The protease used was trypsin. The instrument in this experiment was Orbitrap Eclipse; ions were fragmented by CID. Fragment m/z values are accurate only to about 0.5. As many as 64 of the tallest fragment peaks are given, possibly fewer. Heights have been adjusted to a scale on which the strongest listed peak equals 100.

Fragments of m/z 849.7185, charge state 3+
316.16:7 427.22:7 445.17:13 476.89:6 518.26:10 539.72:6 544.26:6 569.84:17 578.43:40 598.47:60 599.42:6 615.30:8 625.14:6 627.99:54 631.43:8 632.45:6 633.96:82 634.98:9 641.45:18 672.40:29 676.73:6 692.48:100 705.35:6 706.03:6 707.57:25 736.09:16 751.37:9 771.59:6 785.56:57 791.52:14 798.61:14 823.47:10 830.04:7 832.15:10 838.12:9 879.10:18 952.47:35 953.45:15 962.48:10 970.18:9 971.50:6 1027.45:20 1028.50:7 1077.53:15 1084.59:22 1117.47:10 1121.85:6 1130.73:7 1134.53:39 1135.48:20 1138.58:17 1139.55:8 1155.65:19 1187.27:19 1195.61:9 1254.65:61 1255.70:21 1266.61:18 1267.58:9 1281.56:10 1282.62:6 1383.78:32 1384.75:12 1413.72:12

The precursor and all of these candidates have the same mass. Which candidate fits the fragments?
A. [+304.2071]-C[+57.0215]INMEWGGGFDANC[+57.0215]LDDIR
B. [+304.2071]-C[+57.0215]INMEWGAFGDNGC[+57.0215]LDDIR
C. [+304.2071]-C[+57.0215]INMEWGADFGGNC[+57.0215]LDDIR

It is B, [+304.2071]-C[+57.0215]INMEWGAFGDNGC[+57.0215]LDDIR. A count of matched b and y ions gives 13 for A, 21 for B and 17 for C.

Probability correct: 99%
Identified fragments: 518.26: y4; 631.43: y5 +L; 316.16: y5++; 791.52: y6 +C[+57.0215]; 962.48: y8 +NG; 1077.53: y9 +D; 1134.53: y10 +G; 1281.56: y11 +F; 641.45: y11++; 676.73: y12++ +A; 705.35: y13++ +G; 798.61: y14++ +W; 578.43: b2 +[+304.2071]-C[+57.0215]I; 692.48: b3 +N; 823.47: b4 +M; 952.47: b5 +E; 476.89: b5++; 1138.58: b6 +W; 569.84: b6++; 1195.61: b7 +G; 598.47: b7++; 1266.61: b8 +A; 633.96: b8++; 1413.72: b9 +F; 707.57: b9++; 736.09: b10++ +G; 879.10: b13++ +DNG; 1130.73: b17++; 1187.27: b18++ +I; 1117.47: y10-NH3; 953.45: b5 13C; 1135.48: y10 13C; 1139.55: b6 13C; 1267.58: b8 13C; 1282.62: y11 13C